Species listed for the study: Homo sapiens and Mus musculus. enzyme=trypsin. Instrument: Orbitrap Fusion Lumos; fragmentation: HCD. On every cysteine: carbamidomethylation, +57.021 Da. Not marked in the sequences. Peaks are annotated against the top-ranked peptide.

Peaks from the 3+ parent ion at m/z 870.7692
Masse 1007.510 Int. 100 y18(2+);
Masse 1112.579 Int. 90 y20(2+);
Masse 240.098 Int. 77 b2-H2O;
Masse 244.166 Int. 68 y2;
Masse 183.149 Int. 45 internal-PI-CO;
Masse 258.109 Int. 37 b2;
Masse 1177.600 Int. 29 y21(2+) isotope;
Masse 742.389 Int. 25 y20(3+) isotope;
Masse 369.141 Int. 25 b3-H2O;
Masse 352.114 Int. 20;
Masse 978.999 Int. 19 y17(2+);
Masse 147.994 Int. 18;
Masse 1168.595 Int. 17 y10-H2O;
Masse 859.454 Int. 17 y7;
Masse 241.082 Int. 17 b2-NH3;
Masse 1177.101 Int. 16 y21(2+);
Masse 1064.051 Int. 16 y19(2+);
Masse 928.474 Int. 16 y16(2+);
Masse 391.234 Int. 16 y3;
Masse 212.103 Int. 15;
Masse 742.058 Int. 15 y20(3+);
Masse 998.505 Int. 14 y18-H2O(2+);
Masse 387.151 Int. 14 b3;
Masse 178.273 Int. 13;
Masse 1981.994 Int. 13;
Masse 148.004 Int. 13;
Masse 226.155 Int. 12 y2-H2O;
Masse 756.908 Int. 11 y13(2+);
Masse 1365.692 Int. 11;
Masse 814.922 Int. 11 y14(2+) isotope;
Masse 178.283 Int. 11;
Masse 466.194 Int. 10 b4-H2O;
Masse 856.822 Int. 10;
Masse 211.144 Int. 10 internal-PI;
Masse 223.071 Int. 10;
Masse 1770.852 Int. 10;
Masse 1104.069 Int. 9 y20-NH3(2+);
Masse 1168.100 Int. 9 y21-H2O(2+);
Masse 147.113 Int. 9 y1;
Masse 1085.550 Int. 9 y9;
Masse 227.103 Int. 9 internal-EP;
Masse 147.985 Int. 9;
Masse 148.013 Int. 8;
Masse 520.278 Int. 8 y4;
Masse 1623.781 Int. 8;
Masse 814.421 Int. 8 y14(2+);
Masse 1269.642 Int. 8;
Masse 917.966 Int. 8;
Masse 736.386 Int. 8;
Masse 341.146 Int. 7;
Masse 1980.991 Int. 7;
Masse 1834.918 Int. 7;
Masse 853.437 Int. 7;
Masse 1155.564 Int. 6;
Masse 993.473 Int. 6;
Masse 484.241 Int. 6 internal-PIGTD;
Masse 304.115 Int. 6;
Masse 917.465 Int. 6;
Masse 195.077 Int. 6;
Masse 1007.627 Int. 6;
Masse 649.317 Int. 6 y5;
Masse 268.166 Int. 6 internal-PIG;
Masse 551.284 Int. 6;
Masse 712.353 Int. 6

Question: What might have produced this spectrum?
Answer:
* EQEPIGTDLDAVRTPEPLEEFPK | 99%